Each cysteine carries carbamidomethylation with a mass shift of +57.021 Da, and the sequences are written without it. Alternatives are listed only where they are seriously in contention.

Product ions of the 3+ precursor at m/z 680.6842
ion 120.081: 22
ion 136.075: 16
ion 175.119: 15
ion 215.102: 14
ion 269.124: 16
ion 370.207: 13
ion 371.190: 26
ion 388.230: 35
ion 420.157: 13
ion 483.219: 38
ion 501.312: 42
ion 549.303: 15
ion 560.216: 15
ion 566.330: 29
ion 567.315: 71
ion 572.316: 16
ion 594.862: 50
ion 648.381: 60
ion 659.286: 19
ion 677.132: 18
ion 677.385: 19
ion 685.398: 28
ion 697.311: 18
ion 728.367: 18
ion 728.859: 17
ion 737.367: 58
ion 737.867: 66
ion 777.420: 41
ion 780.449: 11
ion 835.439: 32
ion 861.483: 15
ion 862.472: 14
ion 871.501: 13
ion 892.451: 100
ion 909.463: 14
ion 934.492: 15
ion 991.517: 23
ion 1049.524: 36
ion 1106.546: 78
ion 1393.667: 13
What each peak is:
175.119	y1 +R
388.230	y3 +NV
501.312	y4 +I
648.381	y5 +F
777.420	y6 +E
892.451	y7 +D
991.517	y8 +V
1106.546	y9 +D
737.867	y13^2
370.207	b4
566.330	b6 +PV
934.492	b10
1049.524	b11 +D
728.859	y13-H2O^2
549.303	b6-NH3
215.102	int VD
371.190	int GVDV
120.081	imm. F
Call: QGLAPVPN[Deamidated]GVDVDEFINVR
Assignment confidence: 95%
Lower-ranked matches: n/a
Modifications: deamidation on N8; Formula: C90H142N24O30; Calculated monoisotopic mass: 2039.0324 Da; Precursor mass error: -0.8 ppm; Matched intensity: 55%; Backbone bonds with an ion: 10 of 18; From protein: Cadherin-8 (CDH8, P55286); Protein positions: 710-728; Species: Homo sapiens; Observed mass: 2039.031 Da

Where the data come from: Taxon: Homo sapiens. The protein sample was treated with trypsin for digestion. Fragmentation | HCD.